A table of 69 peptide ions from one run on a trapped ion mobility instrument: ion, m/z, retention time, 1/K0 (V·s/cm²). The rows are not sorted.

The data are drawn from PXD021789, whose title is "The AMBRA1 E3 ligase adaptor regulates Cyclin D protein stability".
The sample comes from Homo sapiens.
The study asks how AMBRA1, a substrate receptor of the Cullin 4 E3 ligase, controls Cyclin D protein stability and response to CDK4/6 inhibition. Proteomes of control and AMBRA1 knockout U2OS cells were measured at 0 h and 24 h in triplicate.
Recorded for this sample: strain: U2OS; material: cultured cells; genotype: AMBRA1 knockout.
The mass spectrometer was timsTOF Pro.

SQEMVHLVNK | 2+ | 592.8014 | 9.6 min | 0.918
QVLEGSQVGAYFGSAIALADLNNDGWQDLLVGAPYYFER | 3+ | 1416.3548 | 44.6 min | 1.231
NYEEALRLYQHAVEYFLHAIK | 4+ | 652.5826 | 39.8 min | 0.889
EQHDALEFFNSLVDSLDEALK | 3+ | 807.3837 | 44.0 min | 0.968
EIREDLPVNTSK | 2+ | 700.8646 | 11.6 min | 0.982
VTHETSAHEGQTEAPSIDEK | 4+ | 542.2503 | 6.4 min | 0.888
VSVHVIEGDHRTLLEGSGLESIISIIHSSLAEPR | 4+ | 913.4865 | 36.2 min | 1.133
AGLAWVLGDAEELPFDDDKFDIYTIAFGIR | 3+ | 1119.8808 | 42.7 min | 1.122
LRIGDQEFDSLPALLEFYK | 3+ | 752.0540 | 35.4 min | 0.916
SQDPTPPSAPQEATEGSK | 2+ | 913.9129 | 9.3 min | 1.077
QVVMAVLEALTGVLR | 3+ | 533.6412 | 43.3 min | 0.881
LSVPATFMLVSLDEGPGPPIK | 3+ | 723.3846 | 35.8 min | 0.965
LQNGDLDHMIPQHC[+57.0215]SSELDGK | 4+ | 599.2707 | 17.0 min | 0.890
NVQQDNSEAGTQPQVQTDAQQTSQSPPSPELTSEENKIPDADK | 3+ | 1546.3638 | 17.6 min | 1.259
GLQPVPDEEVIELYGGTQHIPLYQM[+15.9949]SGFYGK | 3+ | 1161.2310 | 31.0 min | 1.152
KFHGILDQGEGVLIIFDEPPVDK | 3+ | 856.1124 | 30.8 min | 0.964
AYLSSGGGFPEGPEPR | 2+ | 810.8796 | 17.7 min | 1.035
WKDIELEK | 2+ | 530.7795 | 12.6 min | 0.864
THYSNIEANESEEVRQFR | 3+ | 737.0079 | 13.9 min | 0.968
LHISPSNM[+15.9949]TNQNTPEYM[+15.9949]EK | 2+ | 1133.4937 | 11.3 min | 1.222
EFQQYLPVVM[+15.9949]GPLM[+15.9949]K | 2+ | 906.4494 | 25.2 min | 1.123
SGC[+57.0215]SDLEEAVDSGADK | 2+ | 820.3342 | 14.0 min | 1.038
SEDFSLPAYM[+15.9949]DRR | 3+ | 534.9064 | 16.8 min | 0.857
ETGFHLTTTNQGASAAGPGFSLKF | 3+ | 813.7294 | 26.4 min | 0.962
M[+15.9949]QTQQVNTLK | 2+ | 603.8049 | 4.3 min | 0.925
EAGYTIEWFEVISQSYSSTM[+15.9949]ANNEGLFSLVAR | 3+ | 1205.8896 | 42.2 min | 1.169
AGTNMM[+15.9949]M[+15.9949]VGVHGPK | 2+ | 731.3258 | 8.2 min | 1.034
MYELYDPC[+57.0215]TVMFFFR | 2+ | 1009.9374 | 38.0 min | 1.177
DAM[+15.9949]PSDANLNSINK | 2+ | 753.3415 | 11.1 min | 1.006
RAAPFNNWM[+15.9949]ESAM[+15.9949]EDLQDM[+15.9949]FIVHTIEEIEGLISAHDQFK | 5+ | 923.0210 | 46.0 min | 1.070
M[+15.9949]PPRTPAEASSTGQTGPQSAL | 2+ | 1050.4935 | 13.5 min | 1.172
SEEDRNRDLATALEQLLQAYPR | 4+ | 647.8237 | 34.3 min | 0.871
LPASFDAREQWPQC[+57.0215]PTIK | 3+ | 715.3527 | 20.9 min | 0.925
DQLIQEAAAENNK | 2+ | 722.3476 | 12.1 min | 0.996
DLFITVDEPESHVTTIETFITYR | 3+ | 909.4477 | 33.4 min | 1.048
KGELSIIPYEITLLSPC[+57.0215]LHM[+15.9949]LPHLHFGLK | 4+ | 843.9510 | 36.0 min | 1.066
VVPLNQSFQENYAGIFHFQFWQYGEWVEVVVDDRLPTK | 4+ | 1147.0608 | 42.6 min | 1.251
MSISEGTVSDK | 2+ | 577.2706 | 9.9 min | 0.896
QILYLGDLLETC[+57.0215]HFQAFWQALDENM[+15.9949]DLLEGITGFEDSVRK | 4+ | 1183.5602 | 45.7 min | 1.183
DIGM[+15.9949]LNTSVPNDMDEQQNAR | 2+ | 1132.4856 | 18.1 min | 1.227
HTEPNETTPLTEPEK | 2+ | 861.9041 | 9.3 min | 1.064
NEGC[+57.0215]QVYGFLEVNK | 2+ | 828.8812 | 21.8 min | 1.070
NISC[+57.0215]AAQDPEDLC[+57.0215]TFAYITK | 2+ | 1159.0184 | 24.9 min | 1.252
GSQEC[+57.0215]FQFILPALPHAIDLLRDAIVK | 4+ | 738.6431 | 41.8 min | 0.957
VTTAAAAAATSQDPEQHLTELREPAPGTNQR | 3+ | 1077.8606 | 17.5 min | 1.253
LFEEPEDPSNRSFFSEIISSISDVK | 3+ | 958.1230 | 37.9 min | 1.047
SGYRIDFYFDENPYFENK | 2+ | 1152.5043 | 27.2 min | 1.239
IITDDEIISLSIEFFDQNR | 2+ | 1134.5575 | 41.2 min | 1.254
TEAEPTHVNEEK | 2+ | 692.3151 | 0.1 min | 0.946
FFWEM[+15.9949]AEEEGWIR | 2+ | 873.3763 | 29.4 min | 1.097
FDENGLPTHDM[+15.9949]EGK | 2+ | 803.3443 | 10.1 min | 1.038
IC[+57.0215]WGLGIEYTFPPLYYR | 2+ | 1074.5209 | 36.9 min | 1.223
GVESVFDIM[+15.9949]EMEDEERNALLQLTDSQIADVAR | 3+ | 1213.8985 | 37.7 min | 1.130
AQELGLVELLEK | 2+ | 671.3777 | 28.6 min | 0.977
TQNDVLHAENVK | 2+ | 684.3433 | 7.9 min | 0.976
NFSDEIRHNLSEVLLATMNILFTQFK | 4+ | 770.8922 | 47.1 min | 0.998
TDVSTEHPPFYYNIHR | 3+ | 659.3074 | 17.2 min | 0.863
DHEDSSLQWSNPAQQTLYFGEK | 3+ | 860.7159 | 23.5 min | 0.975
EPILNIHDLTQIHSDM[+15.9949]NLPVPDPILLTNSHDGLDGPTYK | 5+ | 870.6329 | 32.5 min | 1.126
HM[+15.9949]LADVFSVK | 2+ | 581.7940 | 17.2 min | 0.927
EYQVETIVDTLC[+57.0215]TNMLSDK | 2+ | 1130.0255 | 32.8 min | 1.266
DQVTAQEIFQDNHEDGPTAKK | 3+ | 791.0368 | 15.4 min | 1.001
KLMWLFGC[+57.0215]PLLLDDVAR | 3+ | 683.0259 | 36.0 min | 0.864
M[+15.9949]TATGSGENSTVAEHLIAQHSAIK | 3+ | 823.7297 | 17.0 min | 1.034
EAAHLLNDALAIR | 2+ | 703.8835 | 20.3 min | 1.005
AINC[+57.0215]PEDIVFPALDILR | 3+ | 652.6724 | 36.8 min | 0.936
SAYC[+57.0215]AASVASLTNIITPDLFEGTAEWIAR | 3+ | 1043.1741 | 41.0 min | 1.074
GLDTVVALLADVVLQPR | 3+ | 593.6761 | 46.9 min | 0.942
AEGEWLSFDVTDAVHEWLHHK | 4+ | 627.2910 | 33.2 min | 0.881